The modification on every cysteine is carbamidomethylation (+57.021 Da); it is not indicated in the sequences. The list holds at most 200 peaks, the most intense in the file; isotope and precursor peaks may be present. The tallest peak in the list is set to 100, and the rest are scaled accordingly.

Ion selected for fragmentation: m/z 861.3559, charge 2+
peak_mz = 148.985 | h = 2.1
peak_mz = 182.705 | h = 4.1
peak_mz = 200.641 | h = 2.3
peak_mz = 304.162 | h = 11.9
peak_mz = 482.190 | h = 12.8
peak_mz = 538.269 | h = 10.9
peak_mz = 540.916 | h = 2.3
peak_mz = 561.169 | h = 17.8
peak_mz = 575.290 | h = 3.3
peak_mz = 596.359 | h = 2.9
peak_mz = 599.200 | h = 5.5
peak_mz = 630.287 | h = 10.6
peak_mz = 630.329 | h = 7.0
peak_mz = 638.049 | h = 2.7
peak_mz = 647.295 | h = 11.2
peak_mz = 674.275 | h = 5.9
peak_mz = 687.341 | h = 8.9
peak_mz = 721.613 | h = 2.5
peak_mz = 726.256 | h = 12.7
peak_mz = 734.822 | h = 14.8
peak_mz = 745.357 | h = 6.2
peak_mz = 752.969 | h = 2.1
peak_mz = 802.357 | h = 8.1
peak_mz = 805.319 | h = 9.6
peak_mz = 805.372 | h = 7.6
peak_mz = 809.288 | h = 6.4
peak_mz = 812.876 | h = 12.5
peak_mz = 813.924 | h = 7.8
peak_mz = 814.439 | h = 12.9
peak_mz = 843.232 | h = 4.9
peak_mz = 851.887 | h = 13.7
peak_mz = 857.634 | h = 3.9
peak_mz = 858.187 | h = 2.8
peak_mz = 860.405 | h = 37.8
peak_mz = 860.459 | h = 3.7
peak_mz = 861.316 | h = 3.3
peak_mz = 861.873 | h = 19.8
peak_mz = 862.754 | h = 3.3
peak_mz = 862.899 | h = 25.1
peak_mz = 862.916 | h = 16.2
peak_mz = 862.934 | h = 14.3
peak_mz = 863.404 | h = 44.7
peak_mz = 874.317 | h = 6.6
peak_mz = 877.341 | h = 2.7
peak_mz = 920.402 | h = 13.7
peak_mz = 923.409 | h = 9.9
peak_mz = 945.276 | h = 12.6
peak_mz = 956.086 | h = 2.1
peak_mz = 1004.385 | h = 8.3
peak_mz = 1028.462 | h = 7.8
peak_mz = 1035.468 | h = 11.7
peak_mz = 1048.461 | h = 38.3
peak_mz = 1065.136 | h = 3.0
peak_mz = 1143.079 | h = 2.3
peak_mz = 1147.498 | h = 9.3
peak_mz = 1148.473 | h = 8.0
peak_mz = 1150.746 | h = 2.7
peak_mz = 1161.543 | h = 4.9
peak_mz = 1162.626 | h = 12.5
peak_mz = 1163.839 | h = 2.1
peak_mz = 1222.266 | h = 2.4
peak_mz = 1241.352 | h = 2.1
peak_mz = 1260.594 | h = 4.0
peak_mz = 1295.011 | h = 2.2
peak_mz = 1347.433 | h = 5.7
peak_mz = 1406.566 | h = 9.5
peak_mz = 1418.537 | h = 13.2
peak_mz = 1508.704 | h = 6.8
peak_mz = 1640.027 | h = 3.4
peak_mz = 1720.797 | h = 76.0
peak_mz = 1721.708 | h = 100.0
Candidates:
* M(ox)VAY(ph)LQDSALDDER 99%
Elemental formula: C68H109N18O30PS
Intensity explained: 30%
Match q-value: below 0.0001
Protein: GRB10-interacting GYF protein 2 (GIGYF2, Q6Y7W6)
Position in protein: 498-511
Protein's organism: Homo sapiens
Precursor neutral mass: 1720.697 Da
Identified fragments: 304.162 y2; 647.295 y5; 805.372 y7; 920.402 y8; 1048.461 y9; 1161.543 y10; 561.169 b4; 674.275 b5; 1004.385 b8; 1418.537 b12; 630.287 y5-NH3; 1721.708 p

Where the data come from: This one is from Homo sapiens. HEK293T cells expressing GFP-fused SRC kinase domain variants were compared with GFP-only control cells. Phosphopeptides were enriched and analysed by phosphoproteomics to study the effects of the variants. Experimental condition: strain: HEK293T; material: cell lysate; extract: TiO2 phosphopeptide enrichment. Protease used: trypsin.